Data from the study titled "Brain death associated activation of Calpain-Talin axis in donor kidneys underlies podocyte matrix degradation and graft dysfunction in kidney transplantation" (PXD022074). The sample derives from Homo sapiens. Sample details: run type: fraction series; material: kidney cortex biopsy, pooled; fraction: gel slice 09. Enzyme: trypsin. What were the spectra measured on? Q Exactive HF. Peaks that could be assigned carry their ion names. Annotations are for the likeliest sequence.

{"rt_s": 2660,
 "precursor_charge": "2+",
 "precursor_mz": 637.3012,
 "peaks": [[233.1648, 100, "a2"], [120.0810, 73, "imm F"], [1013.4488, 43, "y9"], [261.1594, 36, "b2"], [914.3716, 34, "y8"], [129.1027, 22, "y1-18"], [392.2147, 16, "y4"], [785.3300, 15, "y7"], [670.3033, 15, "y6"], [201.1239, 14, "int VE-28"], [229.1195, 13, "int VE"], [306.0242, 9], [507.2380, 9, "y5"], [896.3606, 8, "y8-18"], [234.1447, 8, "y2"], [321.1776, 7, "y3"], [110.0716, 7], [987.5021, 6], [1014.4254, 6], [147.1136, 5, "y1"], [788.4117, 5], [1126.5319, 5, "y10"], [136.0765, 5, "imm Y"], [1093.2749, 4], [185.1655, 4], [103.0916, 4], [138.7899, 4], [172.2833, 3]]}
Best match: FLVEDYDASSK, probability 0.99
Formula: C57H84N12O21
Explained intensity: 89%
Bond coverage: 10 of 10
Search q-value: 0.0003
Measured neutral mass: 1272.588 Da